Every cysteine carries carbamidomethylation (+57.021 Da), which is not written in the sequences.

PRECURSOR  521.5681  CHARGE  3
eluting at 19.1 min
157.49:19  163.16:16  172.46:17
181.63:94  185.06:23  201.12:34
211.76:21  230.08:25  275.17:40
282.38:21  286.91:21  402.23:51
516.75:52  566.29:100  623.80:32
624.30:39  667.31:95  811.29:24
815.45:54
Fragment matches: y3 275.17, y9++ 516.75, y10++ 566.29, y11++ 623.80, y12++ 667.31, b2 230.08, y11++ 13C 624.30
Peptide: DNSDVERVEEDAGK (highly likely, 90%)
Chemical formula: C61H99N19O29 | Monoisotopic mass: 1561.6856 Da | Precursor mass error: -2.0 ppm | Intensity explained: 49% | Protein match: Triacylglycerol lipase 4 (TGL4, P36165) | Residues: 53-66 | Neutral mass: 1561.682 Da

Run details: This one is from Saccharomyces cerevisiae. The sample: strain: BY4741; material: isolated vacuoles; genotype: vps35 deletion; time: stationary phase. The protease here was trypsin. The instrument in this experiment was Orbitrap Eclipse; ions were fragmented by HCD.